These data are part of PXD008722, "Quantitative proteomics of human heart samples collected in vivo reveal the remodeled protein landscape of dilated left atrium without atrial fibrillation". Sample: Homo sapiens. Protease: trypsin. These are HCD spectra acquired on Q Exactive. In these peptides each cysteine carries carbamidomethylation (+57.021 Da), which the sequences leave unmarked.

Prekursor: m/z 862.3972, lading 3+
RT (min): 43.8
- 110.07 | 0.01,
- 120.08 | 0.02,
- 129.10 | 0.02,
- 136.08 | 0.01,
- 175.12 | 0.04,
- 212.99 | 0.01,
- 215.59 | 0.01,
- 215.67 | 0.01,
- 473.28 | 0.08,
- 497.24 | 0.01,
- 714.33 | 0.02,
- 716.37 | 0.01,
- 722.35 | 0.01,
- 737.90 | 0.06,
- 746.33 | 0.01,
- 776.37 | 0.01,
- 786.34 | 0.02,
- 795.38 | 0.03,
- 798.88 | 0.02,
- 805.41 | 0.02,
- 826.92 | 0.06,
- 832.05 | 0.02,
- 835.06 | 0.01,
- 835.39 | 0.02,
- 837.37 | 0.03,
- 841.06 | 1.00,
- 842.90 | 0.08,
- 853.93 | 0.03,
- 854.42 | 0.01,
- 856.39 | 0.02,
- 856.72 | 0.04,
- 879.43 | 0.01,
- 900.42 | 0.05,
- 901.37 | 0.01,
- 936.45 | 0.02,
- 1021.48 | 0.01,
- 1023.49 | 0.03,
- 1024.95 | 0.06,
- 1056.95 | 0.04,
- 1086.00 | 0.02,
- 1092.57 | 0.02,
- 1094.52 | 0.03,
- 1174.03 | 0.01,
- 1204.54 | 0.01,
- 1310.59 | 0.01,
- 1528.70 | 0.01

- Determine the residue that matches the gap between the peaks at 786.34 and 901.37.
  Gap 115.03: aspartate (D), residue mass 115.03.

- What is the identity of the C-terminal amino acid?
  R = arginine.

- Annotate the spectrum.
  120.08 immonium F | 136.08 immonium Y | 175.12 y1 | 473.28 y4 | 716.37 y6 | 722.35 b6-CH4SO | 746.33 b12(2+) | 776.37 y20(3+) | 786.34 b6 | 837.37 b7-CH4SO | 841.06 precursor-CH4SO(3+) | 842.90 y15(2+) | 856.39 precursor-H2O(3+) | 856.72 precursor-NH3(3+) | 879.43 y7 | 900.42 y16(2+) | 901.37 b7 | 936.45 y8 | 1021.48 y18(2+) | 1023.49 y9 | 1056.95 b18(2+) | 1086.00 y19(2+) | 1094.52 y10 | 1204.54 b9 | 1310.59 y12 | 1528.70 y14

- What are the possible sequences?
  {"(-17.03)-QM(+15.99)RELEDRFASEASGYQDNIAR": "99%"}